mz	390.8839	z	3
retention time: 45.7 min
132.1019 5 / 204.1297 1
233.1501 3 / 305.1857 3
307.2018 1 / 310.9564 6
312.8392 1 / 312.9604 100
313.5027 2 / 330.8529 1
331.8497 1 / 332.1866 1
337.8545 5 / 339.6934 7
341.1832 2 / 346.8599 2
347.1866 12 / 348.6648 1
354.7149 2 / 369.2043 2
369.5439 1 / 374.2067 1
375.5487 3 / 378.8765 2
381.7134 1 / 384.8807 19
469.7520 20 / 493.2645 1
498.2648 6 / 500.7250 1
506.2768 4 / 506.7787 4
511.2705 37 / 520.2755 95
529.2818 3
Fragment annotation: y1 +L = 132.10, y2 +T = 233.15, y4 +PY = 493.26, y8(2+) = 529.28, b3(2+) +LRH = 204.13, b5(2+) +DR = 339.69, b7(2+) +PY = 469.75, b8(2+) +T = 520.28, b8-H2O(2+) = 511.27, prec-H2O(3+) = 384.88
Best candidate: LRHDRPYTL - confident, 99%
Modifications: none; Elemental formula: C52H83N17O14; Calculated monoisotopic mass: 1169.6305 Da; Precursor mass error: -0.6 ppm; Explained intensity: 54%; Source protein: Peptidylprolyl isomerase domain and WD repeat-containing protein 1 (PPWD1, Q96BP3); Location: 570-578; Taxon: Homo sapiens; Precursor neutral mass: 1169.630 Da; Residues the ladder does not order: R2-H3, D4-R5, P6-Y7

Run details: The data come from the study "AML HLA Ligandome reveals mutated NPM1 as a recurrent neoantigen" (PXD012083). Taxonomy: Homo sapiens. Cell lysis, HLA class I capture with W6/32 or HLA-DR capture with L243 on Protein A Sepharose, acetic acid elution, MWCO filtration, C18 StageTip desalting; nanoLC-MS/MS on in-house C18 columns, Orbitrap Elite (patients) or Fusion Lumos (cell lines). Recorded for this sample: material: peripheral blood mononuclear cells; clinical group: acute myeloid leukemia; extract: HLA-bound peptides (immunoprecipitation). No enzymatic digestion preceded the measurement of these peptides. Fragmentation was carried out by CID.